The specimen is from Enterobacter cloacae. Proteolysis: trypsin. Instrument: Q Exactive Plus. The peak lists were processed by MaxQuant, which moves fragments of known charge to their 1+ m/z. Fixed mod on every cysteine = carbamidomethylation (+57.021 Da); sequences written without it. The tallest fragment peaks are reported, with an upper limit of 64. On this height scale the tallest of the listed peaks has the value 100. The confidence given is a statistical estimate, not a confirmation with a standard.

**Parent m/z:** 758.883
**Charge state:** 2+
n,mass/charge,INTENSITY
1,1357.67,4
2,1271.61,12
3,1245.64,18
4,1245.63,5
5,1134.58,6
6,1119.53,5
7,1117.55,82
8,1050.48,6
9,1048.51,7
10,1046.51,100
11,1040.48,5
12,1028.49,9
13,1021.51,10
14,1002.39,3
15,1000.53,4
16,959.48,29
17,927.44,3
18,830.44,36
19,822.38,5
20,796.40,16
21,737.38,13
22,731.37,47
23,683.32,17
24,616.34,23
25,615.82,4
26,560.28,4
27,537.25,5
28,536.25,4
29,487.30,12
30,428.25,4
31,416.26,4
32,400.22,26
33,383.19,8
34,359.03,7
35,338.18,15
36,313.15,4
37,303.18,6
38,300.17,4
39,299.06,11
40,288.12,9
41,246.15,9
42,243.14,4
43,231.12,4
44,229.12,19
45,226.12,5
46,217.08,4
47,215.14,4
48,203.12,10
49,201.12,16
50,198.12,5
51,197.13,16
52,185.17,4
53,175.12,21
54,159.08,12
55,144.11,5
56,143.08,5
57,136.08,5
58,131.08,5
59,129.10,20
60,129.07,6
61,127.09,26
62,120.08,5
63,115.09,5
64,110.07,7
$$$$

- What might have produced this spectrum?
  VEK(+43.01)ASEVDEALQR (prob. 0.85)

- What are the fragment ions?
  AS-CO internal 131.08 | AS internal 159.08 | y_1 175.12 | a_2 201.12 | SE internal 217.08 | b_2 229.12 | ASE internal 288.12 | y_2 303.18 | b_3-NH3 383.19 | b_3 400.22 | y_3 416.26 | y_4 487.30 | y_5 616.34 | y_6 731.37 | y_7 830.44 | y_8 959.48 | y_9-H2O 1028.49 | y_9 1046.51 | y_10 1117.55

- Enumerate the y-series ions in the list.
  y1, y2, y3, y4, y5, y6, y7, y8, y9 and y10.

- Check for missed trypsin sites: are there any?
  Missed cleavages: none.

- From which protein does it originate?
  Pyruvate dehydrogenase [ubiquinone] (poxB, A0A3R8ZYG0), residues 501 to 513.